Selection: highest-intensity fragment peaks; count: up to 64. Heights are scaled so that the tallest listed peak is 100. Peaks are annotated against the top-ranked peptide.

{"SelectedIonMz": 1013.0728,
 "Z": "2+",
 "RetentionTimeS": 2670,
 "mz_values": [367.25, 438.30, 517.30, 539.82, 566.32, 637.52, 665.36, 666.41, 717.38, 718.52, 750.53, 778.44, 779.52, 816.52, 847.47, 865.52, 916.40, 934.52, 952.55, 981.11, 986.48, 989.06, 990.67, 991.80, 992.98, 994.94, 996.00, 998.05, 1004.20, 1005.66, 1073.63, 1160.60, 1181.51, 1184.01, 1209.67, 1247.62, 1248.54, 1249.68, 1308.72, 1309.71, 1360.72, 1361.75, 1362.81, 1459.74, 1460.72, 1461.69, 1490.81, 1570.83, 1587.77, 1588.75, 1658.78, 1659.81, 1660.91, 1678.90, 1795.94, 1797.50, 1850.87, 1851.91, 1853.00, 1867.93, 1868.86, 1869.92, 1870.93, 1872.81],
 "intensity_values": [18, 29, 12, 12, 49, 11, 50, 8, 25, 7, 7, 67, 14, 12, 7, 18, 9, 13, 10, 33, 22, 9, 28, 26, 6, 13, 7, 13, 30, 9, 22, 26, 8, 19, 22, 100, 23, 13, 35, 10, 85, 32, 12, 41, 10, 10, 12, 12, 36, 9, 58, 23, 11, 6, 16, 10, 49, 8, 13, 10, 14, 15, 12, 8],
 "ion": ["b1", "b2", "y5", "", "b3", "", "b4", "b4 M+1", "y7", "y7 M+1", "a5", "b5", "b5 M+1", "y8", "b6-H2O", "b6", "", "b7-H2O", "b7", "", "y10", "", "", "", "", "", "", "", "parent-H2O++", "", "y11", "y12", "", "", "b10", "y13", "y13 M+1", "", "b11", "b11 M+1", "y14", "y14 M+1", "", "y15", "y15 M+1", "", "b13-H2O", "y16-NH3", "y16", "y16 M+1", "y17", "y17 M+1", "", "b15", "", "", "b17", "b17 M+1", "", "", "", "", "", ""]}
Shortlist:
* [TMT6plex]-HAQVISSSGIVSLGIGDR 0.99
Modified residues: a TMT 6/10/11-plex tag on the N-terminus | Theoretical neutral mass: 2024.1217 Da | Precursor mass error: +4.6 ppm | Species: Mus musculus | Measured neutral mass: 2024.131 Da

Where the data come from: The sample under study is from Mus musculus. The proteins had been digested by trypsin. Spectra were acquired by CID fragmentation; the instrument was LTQ Orbitrap Velos. Fragment m/z values are accurate only to about 0.5.